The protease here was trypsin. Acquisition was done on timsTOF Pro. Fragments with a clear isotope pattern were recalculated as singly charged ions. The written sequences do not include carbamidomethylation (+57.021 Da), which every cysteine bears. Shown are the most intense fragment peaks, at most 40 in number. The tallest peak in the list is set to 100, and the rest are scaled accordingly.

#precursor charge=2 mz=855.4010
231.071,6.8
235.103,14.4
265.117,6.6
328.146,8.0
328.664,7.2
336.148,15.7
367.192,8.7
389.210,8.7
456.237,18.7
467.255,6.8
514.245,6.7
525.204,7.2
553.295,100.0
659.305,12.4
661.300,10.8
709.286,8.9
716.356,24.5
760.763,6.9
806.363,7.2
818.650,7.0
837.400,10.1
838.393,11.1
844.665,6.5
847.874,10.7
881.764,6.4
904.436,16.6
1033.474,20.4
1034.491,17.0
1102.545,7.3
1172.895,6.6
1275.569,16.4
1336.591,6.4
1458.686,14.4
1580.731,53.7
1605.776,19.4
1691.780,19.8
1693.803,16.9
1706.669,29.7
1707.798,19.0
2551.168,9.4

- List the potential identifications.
  AYTVNQETSYPPPDK
Match confidence: firm, 99%

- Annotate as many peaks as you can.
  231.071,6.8 unassigned
235.103,14.4 b2+
265.117,6.6 int YT
328.146,8.0 unassigned
328.664,7.2 unassigned
336.148,15.7 b3+
367.192,8.7 unassigned
389.210,8.7 unassigned
456.237,18.7 y4+
467.255,6.8 unassigned
514.245,6.7 unassigned
525.204,7.2 unassigned
553.295,100.0 y5+
659.305,12.4 b6-H2O+
661.300,10.8 unassigned
709.286,8.9 unassigned
716.356,24.5 y6+
760.763,6.9 unassigned
806.363,7.2 b7+
818.650,7.0 unassigned
837.400,10.1 unassigned
838.393,11.1 unassigned
844.665,6.5 unassigned
847.874,10.7 unassigned
881.764,6.4 unassigned
904.436,16.6 y8+
1033.474,20.4 y9+
1034.491,17.0 unassigned
1102.545,7.3 unassigned
1172.895,6.6 unassigned
1275.569,16.4 y11+
1336.591,6.4 unassigned
1458.686,14.4 y13-NH3+
1580.731,53.7 unassigned
1605.776,19.4 unassigned
1691.780,19.8 unassigned
1693.803,16.9 unassigned
1706.669,29.7 unassigned
1707.798,19.0 unassigned
2551.168,9.4 unassigned

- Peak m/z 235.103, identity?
  At m/z 235.103: b2+, corresponding to the first 2 residues (AY), charge 1+.

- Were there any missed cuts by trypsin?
  None.

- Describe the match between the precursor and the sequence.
  By calculation the m/z is 855.4045, which means an error of -4.1 ppm.